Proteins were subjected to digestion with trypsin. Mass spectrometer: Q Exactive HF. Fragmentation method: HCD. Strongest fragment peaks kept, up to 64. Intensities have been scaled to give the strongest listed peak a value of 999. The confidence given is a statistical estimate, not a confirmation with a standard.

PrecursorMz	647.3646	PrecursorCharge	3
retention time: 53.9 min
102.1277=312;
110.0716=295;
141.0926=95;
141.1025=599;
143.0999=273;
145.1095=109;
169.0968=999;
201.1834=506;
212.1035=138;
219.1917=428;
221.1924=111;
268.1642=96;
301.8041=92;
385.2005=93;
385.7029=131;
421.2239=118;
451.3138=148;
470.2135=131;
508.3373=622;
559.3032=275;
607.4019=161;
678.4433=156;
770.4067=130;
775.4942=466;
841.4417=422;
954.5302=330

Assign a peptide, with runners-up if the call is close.
[+304.2054]-AS[+79.9663]GGPNALLPAVGK[+304.2054] - 99%

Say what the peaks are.
508.3373 is y2; 775.4942 is y5; 841.4417 is b7-H3PO4; 954.5302 is b8-H3PO4; 559.3032 is b4-H3PO4; 607.4019 is y3; 678.4433 is y4; 451.3138 is y1; 212.1035 is int. GGP; 770.4067 is b6-H3PO4; 268.1642 is int. PAV

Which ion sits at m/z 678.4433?
The peak at m/z 678.4433 is y4: the last 4 residues (AVGK), charge 1+.

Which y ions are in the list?
y1, y2, y3, y4 and y5.

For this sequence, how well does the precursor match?
m/z (calc) = 647.3657; error = -1.7 ppm.

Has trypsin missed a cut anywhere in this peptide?
No missed sites.